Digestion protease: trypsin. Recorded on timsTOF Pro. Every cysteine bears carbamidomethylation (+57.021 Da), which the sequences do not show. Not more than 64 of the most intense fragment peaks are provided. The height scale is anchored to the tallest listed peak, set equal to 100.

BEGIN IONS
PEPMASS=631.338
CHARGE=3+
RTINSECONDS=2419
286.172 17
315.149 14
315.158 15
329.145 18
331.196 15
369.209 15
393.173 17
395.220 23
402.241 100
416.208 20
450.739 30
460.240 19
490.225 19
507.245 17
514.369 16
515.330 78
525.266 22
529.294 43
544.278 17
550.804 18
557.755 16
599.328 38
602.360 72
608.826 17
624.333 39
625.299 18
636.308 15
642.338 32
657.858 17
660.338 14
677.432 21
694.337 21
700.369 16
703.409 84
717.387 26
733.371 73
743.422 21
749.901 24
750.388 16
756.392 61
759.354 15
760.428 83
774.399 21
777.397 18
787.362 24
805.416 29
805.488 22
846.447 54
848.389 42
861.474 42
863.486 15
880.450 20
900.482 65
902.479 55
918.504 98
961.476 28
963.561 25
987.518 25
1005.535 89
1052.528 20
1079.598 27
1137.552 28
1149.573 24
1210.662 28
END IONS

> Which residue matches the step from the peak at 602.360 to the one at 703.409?
The separation is 101.049, consistent with threonine (T) at residue mass 101.048.

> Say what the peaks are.
y4: 402.241
y5 +L: 515.330
y6 +S: 602.360
y7 +T: 703.409
y8 +G: 760.428
y9 +T: 861.474
y10 +G: 918.504
y11 +S: 1005.535
b5: 460.240
b8 +TVN: 774.399
y10-H2O: 900.482
y11-H2O: 987.518
y12-H2O++: 550.804
y14-NH3++: 657.858
b7-H2O: 642.338
b8-H2O: 756.392

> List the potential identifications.
SSALTTVNLSGTGTSLGIGR
Reliability: 0.99
Runners-up: none

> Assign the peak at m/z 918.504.
m/z 918.504 is assigned as y10, that is, the last 10 residues (GTGTSLGIGR), charge 1+.

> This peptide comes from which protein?
S-layer protein (rsaA, P35828), residues 510 to 529.

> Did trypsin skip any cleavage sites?
None.